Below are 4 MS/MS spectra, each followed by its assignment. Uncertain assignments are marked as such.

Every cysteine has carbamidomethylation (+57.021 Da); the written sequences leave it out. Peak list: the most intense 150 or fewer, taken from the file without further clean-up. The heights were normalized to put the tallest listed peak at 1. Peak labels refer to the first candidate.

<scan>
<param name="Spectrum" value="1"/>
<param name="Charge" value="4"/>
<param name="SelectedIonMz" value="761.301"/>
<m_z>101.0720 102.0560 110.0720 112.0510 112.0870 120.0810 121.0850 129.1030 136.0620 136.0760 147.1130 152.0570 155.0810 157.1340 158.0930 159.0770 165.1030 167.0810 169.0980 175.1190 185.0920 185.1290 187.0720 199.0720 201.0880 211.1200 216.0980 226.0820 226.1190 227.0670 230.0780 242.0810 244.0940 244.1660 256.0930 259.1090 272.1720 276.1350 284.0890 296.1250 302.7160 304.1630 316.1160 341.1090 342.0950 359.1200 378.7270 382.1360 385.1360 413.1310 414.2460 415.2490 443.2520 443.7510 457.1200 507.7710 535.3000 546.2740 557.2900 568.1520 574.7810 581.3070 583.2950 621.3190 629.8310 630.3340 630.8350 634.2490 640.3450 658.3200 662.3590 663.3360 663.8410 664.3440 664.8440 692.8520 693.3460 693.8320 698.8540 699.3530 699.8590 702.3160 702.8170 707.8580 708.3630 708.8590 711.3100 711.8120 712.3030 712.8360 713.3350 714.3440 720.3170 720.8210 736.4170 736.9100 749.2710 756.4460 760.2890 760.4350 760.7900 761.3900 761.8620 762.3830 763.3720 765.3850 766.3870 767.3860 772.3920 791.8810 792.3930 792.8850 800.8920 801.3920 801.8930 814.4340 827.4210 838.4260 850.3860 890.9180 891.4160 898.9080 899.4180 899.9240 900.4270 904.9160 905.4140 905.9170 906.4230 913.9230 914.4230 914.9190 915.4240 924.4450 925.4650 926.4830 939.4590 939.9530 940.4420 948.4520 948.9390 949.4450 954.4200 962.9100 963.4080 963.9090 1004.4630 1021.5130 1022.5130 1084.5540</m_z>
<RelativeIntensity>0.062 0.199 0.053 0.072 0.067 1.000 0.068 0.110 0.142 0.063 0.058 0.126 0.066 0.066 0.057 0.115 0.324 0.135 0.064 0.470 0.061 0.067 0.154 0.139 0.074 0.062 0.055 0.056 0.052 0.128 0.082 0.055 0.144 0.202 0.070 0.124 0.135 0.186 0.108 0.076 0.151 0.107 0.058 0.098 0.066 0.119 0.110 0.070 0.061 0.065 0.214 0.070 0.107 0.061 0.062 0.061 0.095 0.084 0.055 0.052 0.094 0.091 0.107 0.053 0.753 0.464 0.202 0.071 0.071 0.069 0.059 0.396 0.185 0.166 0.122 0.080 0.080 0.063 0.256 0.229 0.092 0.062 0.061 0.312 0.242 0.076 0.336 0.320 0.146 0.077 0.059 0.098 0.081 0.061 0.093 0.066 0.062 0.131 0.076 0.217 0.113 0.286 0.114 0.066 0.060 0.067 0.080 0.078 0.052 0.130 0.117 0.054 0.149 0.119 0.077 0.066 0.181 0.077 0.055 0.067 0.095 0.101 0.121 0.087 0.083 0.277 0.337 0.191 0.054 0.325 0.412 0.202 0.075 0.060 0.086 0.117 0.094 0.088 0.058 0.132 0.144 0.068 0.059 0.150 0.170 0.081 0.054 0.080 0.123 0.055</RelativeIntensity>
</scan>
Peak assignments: 175.1190 -> y1+ +R; 414.2460 -> y4+ +PAA; 756.4460 -> y7+ +VSR; 378.7270 -> y7++; 443.2520 -> y8++ +E; 507.7710 -> y9++ +E; 581.3070 -> y10++ +F; 629.8310 -> y11++ +P; 276.1350 -> b2+ +FQ; 634.2490 -> b5+ +DNE; 749.2710 -> b6+ +D; 158.0930 -> y1-NH3+; 640.3450 -> y6-NH3+; 621.3190 -> y11-NH3++; 707.8580 -> y13-H3PO4++; 800.8920 -> y15-H3PO4++; 259.1090 -> b2-NH3+; 316.1160 -> int EDA; 341.1090 -> int DNE-H2O; 359.1200 -> int DNE; 101.0720 -> imm(Q); 102.0560 -> imm(E); 112.0870 -> imm(R-NH3); 120.0810 -> imm(F); 121.0850 -> imm(F) isotope; 415.2490 -> y4+ isotope; 443.7510 -> y8++ isotope; 630.3340 -> y11++ isotope; 630.8350 -> y11++ 2nd isotope; 708.3630 -> y13-H3PO4++ isotope; 708.8590 -> y13-H3PO4++ 2nd isotope; 801.3920 -> y15-H3PO4++ isotope; 801.8930 -> y15-H3PO4++ 2nd isotope
Likeliest peptide: FQDNEDAEPS[+79.9663]EGESS[+79.9663]PFEEVSRPAAR at M+2 - 0.65; FQDNEDAEPS[+79.9663]EGES[+79.9663]SPFEEVSRPAAR at M+2 - 0.25
The peaks do not settle the modification site.

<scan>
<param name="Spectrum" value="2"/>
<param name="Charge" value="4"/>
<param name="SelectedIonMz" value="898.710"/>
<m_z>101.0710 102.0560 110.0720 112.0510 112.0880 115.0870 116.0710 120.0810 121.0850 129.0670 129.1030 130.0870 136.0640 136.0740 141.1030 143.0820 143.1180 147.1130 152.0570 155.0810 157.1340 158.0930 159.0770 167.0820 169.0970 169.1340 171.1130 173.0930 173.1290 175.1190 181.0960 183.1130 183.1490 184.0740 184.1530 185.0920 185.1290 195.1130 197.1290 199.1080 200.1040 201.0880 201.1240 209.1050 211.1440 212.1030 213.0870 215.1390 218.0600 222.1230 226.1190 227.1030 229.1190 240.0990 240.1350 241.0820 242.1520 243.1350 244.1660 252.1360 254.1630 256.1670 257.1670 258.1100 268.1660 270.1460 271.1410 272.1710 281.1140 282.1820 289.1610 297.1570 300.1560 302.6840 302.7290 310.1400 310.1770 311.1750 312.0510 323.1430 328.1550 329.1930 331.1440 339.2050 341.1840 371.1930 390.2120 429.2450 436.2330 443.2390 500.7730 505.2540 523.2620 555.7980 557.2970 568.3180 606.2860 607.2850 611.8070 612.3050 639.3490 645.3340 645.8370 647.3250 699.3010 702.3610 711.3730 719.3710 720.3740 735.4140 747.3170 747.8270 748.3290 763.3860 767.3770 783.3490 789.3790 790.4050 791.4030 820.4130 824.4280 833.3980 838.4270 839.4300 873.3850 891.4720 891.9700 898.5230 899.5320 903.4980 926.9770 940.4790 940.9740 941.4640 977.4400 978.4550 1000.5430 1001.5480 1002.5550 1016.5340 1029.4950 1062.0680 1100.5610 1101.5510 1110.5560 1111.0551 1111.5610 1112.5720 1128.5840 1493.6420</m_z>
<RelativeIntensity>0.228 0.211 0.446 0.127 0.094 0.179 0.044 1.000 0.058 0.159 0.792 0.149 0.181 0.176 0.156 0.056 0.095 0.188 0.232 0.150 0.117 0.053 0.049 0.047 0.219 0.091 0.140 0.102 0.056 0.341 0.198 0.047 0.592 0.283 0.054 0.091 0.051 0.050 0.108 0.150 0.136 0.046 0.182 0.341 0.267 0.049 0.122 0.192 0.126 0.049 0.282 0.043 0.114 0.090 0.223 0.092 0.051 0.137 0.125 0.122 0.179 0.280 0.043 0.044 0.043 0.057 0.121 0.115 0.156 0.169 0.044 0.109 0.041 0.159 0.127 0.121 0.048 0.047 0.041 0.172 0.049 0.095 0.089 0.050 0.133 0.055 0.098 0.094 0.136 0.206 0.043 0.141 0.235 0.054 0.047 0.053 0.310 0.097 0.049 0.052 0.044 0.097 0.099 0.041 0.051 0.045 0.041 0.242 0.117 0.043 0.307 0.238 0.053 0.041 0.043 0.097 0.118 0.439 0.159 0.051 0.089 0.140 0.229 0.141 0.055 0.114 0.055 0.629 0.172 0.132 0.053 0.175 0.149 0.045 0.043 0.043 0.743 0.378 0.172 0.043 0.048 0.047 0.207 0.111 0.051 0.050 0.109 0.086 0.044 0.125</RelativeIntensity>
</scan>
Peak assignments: 175.1190 -> y1+ +R; 289.1610 -> y3+ +GG; 390.2120 -> y4+ +T; 606.2860 -> y6+ +SE; 719.3710 -> y7+ +L; 790.4050 -> y8+ +A; 903.4980 -> y9+ +I; 1000.5430 -> y10+ +P; 500.7730 -> y10++; 1128.5840 -> y11+ +Q; 209.1050 -> b2+ +AH; 323.1430 -> b3+ +N; 436.2330 -> b4+ +L; 523.2620 -> b5+ +S; 767.3770 -> b7+ +PF; 838.4270 -> b8+ +A; 702.3610 -> b13++; 940.4790 -> b17++; 1110.5560 -> b21++; 158.0930 -> y1-NH3+; 443.2390 -> y9-H2O++; 1111.5610 -> y11-NH3+; 555.7980 -> y11-H2O++; 505.2540 -> b5-H2O+; 820.4130 -> b8-H2O+; 891.4720 -> b17-H3PO4++; 1101.5510 -> b21-H2O++; 252.1360 -> int PTA-H2O; 256.1670 -> int AAL; 270.1460 -> int PTA; 282.1820 -> int PIA; 297.1570 -> int APQ; 339.2050 -> int QPI; 341.1840 -> int PTAA; 371.1930 -> int LEQ; 101.0710 -> imm(Q); 102.0560 -> imm(E); 110.0720 -> imm(H); 112.0880 -> imm(R-NH3); 120.0810 -> imm(F); 121.0850 -> imm(F) isotope; 607.2850 -> y6+ isotope; 720.3740 -> y7+ isotope; 791.4030 -> y8+ isotope; 839.4300 -> b8+ isotope; 891.9700 -> b17-H3PO4++ isotope; 940.9740 -> b17++ isotope; 1001.5480 -> y10+ isotope; 1002.5550 -> y10+ 2nd isotope; 1111.0551 -> b21++ isotope; 1112.5720 -> y11-NH3+ isotope
Likeliest peptide: AHNLSPFAPQPSRVS[+79.9663]PLPTAALEQPIALSETGGR at M+2 - 0.75; AHNLSPFAPQPS[+79.9663]RVSPLPTAALEQPIALSETGGR at M+2 - 0.10; another sequence or form - 0.15
The peaks do not settle the modification site.

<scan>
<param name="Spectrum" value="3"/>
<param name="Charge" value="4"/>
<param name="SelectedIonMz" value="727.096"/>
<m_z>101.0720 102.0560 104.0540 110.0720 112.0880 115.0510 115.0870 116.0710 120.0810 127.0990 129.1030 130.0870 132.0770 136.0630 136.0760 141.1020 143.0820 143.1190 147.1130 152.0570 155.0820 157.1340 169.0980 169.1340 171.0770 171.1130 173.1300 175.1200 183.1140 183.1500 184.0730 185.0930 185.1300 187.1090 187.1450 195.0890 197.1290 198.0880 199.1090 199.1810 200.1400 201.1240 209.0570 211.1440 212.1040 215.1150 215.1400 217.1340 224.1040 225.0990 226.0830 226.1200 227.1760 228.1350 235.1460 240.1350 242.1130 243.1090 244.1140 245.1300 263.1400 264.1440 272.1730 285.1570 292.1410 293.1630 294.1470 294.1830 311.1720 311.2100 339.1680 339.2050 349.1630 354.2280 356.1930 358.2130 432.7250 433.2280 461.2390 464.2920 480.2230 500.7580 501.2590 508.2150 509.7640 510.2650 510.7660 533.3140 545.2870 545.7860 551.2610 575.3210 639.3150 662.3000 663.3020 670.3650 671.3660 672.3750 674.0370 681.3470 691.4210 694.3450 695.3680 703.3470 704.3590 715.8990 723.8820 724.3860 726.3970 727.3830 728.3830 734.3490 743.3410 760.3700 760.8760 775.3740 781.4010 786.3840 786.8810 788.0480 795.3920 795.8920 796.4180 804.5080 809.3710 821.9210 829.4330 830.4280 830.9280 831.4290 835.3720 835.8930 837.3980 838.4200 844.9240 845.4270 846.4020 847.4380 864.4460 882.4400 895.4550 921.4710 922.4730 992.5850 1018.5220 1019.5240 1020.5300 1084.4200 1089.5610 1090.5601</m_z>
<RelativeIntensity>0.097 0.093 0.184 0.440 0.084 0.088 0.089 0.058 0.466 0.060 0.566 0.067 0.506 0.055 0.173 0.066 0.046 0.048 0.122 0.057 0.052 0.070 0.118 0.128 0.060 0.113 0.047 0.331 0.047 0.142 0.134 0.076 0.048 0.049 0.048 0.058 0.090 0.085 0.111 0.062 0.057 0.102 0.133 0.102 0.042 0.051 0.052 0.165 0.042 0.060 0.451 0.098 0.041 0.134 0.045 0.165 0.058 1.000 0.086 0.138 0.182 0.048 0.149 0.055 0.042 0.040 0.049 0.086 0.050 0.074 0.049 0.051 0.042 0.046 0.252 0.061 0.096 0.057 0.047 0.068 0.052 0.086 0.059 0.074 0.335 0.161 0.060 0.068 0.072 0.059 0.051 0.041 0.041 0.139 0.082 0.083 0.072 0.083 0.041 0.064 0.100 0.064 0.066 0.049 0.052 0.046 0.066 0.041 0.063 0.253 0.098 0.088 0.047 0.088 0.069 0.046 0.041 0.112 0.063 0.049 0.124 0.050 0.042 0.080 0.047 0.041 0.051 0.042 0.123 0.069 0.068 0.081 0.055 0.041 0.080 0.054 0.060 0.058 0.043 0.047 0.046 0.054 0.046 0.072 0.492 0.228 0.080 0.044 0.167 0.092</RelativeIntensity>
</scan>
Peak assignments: 175.1200 -> y1+ +R; 533.3140 -> y5+; 670.3650 -> y6+ +H; 864.4460 -> y8+ +HG; 432.7250 -> y8++; 921.4710 -> y9+ +G; 461.2390 -> y9++; 1018.5220 -> y10+ +P; 509.7640 -> y10++; 1089.5610 -> y11+ +A; 545.2870 -> y11++; 723.8820 -> y14++ +PFI; 835.8930 -> y16++ +GS[+79.9663]; 243.1090 -> b2+ +NQ; 356.1930 -> b3+ +I; 358.2130 -> y3-NH3+; 500.7580 -> y10-H2O++; 225.0990 -> b2-H2O+; 226.0830 -> b2-NH3+; 339.1680 -> b3-NH3+; 215.1150 -> a2+; 226.1200 -> int APG; 292.1410 -> int PGH; 339.2050 -> int QIP; 349.1630 -> int PGHG; 508.2150 -> int PTDGH; 101.0720 -> imm(Q); 110.0720 -> imm(H); 112.0880 -> imm(R-NH3); 120.0810 -> imm(F); 244.1140 -> b2+ isotope; 433.2280 -> y8++ isotope; 501.2590 -> y10-H2O++ isotope; 510.2650 -> y10++ isotope; 510.7660 -> y10++ 2nd isotope; 545.7860 -> y11++ isotope; 671.3660 -> y6+ isotope; 672.3750 -> y6+ 2nd isotope; 724.3860 -> y14++ isotope; 922.4730 -> y9+ isotope; 1019.5240 -> y10+ isotope; 1020.5300 -> y10+ 2nd isotope; 1090.5601 -> y11+ isotope
Likeliest peptide: NQIPTDGHATPTGS[+79.9663]PFIAPGHGHGTVTR at M+2 - 0.70; NQIPTDGHAT[+79.9663]PTGSPFIAPGHGHGTVTR at M+2 - 0.15; another sequence or form - 0.15
The peaks do not settle the modification site.

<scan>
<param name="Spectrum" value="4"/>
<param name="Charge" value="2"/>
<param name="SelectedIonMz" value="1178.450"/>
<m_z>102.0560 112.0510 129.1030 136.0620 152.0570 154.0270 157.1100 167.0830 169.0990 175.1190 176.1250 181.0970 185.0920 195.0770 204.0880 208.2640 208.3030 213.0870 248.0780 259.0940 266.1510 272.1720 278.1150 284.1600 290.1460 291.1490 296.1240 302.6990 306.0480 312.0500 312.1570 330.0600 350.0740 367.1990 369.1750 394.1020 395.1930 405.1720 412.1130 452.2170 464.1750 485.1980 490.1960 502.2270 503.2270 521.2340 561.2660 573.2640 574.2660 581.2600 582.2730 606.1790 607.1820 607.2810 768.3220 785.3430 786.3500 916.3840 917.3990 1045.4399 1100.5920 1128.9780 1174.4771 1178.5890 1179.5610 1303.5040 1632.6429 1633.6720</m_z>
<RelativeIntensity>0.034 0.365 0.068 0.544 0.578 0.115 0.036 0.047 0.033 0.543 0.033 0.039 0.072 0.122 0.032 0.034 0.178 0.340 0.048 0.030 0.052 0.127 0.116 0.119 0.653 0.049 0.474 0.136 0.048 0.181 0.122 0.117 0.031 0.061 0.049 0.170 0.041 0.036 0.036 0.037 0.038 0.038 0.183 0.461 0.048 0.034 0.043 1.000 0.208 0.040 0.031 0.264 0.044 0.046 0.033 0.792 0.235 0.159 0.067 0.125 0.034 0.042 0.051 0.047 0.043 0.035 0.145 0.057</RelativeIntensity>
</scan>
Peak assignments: 175.1190 -> y1+ +R; 290.1460 -> y2+ +D; 405.1720 -> y3+ +D; 502.2270 -> y4+ +P; 573.2640 -> y5+ +A; 785.3430 -> y7+ +PD; 916.3840 -> y8+ +M; 1174.4771 -> y10+ +EE; 1303.5040 -> y11+ +E; 1632.6429 -> y15+; 412.1130 -> b3+ +ETT[+79.9663]; 157.1100 -> y1-H2O+; 485.1980 -> y4-NH3+; 768.3220 -> y7-NH3+; 213.0870 -> b2-H2O+; 394.1020 -> b3-H2O+; 606.1790 -> b5-H2O+; 102.0560 -> a1+; 1128.9780 -> prec-H3PO4++; 169.0990 -> int AP; 259.0940 -> int EE; 312.1570 -> int PDV; 369.1750 -> int PDVG; 291.1490 -> y2+ isotope; 503.2270 -> y4+ isotope; 574.2660 -> y5+ isotope; 607.1820 -> b5-H2O+ isotope; 786.3500 -> y7+ isotope
Likeliest peptide: ETT[+79.9663]PDVGSANEEEMPDAPDDR at M+1 - 0.65; ET[+79.9663]TPDVGSANEEEMPDAPDDR at M+1 - 0.35
The peaks do not settle the modification site.

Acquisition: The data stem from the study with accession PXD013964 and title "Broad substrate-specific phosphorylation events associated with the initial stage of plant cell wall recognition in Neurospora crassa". Sampled organism(s): Neurospora crassa. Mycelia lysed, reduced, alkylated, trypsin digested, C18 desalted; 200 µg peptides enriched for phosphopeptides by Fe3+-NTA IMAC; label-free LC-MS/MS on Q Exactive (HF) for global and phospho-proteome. Digest: trypsin.